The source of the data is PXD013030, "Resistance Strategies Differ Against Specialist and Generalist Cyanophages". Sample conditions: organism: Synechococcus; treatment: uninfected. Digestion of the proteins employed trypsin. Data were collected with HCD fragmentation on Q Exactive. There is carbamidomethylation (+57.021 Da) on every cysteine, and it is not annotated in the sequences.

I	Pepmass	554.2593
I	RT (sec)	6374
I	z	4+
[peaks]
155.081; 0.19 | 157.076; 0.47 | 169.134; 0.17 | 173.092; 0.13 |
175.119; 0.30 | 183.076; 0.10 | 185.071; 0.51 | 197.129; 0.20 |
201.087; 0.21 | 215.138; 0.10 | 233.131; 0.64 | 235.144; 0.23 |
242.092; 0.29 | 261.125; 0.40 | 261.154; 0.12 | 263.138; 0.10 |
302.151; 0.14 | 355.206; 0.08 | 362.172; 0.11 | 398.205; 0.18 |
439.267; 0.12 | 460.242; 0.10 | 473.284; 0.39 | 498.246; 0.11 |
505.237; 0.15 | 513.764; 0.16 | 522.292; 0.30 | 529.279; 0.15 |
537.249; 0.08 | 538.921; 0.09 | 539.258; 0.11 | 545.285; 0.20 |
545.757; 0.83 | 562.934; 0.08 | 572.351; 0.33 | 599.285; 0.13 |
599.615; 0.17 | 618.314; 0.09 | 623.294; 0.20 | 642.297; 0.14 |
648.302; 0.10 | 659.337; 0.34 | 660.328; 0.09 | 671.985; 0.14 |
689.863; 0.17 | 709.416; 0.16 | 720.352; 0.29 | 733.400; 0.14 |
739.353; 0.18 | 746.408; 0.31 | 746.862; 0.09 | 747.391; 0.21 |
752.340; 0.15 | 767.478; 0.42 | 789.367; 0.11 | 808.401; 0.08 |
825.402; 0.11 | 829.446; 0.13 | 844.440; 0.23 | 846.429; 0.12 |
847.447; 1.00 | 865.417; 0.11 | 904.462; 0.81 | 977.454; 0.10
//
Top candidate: EAAEQAHCPYSNFHVGAAVR - near certain
Modified residues: only the fixed ones | Molecular formula: C95H140N30O30S | Precursor error: +0.4 ppm | Bond coverage: 10 of 19 | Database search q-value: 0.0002 | Measured neutral mass: 2213.008 Da
Fragment annotation:
y1 +R: 175.119
y5: 473.284
y6 +V: 572.351
y7 +H: 709.416
y7^2+: 355.206
y10^2+ +SNF: 529.279
y12^2+ +PY: 659.337
y13^2+ +C: 739.353
y14^3+ +H: 538.921
y17^3+ +EQA: 648.302
y18^3+ +A: 671.985
b2 +EA: 201.087
b2-18: 183.076
a2: 173.092
y14^3+ iso1: 539.258